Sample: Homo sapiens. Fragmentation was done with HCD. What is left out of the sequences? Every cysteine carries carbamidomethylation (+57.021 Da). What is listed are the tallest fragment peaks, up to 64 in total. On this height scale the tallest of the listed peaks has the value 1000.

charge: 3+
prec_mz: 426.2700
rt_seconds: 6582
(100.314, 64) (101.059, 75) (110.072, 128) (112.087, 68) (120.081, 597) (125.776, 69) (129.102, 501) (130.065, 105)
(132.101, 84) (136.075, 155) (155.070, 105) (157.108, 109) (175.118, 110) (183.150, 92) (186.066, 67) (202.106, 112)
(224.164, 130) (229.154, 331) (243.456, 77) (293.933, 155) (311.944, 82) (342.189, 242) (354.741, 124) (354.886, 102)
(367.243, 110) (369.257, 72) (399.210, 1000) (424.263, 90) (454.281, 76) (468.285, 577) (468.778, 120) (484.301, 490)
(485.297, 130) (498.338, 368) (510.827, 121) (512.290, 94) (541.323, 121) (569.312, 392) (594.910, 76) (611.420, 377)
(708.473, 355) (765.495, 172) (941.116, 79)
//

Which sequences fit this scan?
RQGGLGPIRIPL
Reliability: probable, 90%
Other possibilities: none in contention

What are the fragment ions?
112.087 R-NH3 immonium
132.101 y1
229.154 y2
342.189 b3
354.741 y6++
367.243 int PIR
399.210 b4
424.263 int GPIR
484.301 a5
498.338 y4
512.290 b5
541.323 a6
569.312 b6
611.420 y5
708.473 y6
765.495 y7

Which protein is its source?
Peroxiredoxin-4 (PRDX4, Q13162), residues 165 to 176.

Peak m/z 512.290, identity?
For m/z 512.290, the assignment is b5: the first 5 residues (RQGGL), charge 1+.

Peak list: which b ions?
b3, b4, b5 and b6.